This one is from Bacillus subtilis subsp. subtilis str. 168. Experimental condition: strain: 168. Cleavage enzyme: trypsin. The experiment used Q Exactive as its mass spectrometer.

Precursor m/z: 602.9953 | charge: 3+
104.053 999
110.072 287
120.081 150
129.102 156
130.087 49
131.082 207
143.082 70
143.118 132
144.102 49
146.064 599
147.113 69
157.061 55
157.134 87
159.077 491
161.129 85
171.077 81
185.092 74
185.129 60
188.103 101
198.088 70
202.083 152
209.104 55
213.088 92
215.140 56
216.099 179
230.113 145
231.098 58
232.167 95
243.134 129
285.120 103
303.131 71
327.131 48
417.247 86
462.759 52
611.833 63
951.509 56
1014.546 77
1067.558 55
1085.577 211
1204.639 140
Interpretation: not identified
Neutral mass: 1805.964 Da